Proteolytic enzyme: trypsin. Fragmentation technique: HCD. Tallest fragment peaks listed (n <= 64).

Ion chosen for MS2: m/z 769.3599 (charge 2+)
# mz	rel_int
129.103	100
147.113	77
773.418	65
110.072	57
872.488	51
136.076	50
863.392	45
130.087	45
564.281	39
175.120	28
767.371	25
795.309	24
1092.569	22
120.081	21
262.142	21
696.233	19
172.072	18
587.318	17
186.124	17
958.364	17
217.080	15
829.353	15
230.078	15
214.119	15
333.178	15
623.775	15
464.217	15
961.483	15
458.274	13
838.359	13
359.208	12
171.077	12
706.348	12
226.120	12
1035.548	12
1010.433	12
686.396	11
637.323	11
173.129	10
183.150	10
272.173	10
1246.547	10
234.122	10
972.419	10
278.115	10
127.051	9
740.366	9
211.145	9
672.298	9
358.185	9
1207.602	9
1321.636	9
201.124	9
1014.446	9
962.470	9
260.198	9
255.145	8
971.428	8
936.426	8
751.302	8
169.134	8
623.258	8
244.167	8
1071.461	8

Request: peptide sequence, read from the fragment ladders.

With m/z 769.3599 and charge 2+, the precursor has a neutral mass of 1536.705 Da.

Stepping through the y ions from the C-terminus, beginning from water plus a proton (19.018):
y1 175.120: +156.102 = R
y2 272.173: +97.053 = P
y3 359.208: +87.035 = S
y4 458.274: +99.066 = V
y5 587.318: +129.044 = E
y7 773.418: +186.100 = a gap that could be S + V
y8 872.488: +99.070 = V
y9 1035.548: +163.060 = Y
y10 1092.569: +57.021 = G
y11 1207.602: +115.033 = D
y? 1321.636: +114.034 = a mass that would fit N, or G + G
Final y -> MH+: 216.08 = a gap that could be C + L/I, or D + T, or E + S

Together the steps give (216.08 Da)(114.034 Da)DGYV(186.100 Da)EVSPR, with each open stretch written as its mass.

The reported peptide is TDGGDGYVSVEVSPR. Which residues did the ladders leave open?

Gap 216.08 -> TD (216.075)
Gap 114.034 -> GG (114.043)
Gap 186.100 -> SV (186.100)
The peptide's calculated mass is 1536.706 Da.

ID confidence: 0.99
Interpreted peaks: 136.08 -> Imm-Y | 175.12 -> y1 | 217.08 -> b2 | 230.08 -> internal DGG | 255.15 -> y2-17 | 272.17 -> y2 | 359.21 -> y3 | 458.27 -> y4 | 587.32 -> y5 | 773.42 -> y7 | 872.49 -> y8 | 1035.55 -> y9 | 1092.57 -> y10 | 1207.60 -> y11 | 1321.64 -> y13